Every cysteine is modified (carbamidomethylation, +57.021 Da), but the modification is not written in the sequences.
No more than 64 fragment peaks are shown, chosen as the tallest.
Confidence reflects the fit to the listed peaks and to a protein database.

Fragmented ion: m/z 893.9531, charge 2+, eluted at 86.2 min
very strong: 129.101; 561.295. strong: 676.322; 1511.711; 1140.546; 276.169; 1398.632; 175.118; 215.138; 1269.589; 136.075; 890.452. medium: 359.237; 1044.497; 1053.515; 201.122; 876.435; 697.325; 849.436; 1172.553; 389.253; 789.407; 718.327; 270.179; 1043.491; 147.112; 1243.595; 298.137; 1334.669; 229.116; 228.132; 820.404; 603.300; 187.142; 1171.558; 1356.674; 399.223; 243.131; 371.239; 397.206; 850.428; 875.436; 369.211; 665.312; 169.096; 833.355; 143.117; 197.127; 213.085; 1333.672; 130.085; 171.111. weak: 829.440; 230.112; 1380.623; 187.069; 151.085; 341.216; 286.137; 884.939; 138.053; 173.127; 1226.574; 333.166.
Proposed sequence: FKLEESYTLN[Deamidated]SDLAR
How sure: 0.90
Chemical formula: C79H123N19O28
Calculated mass: 1785.8785 Da
Precursor mass error: +7.4 ppm
Backbone bonds with an ion: 12 of 14
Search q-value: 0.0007
Organism: Homo sapiens
Order taken from the database: S11-D12, L13-A14
Matched peaks: [(175.118, "y1"), (359.237, "y3"), (561.295, "y5"), (676.322, "y6"), (789.407, "y7"), (890.452, "y8"), (1053.515, "y9"), (1140.546, "y10"), (1269.589, "y11"), (1398.632, "y12"), (1511.711, "y13"), (820.404, "y14++"), (276.169, "b2"), (389.253, "b3"), (1380.623, "y12-H2O"), (371.239, "b3-H2O"), (884.939, "precursor-H2O++"), (187.142, "int TL-CO"), (197.127, "int TL-H2O"), (201.122, "int LN[Deamidated]-CO"), (215.138, "int TL"), (229.116, "int LN[Deamidated]"), (243.131, "int LE"), (136.075, "Imm-Y")]

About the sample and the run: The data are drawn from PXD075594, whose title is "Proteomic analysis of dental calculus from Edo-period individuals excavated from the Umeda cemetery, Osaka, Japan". The biological material was derived from Homo sapiens. Sample details: material: dental calculus (archaeological). The digestion used trypsin. Precursors were fragmented using HCD; instrument: Q Exactive Plus.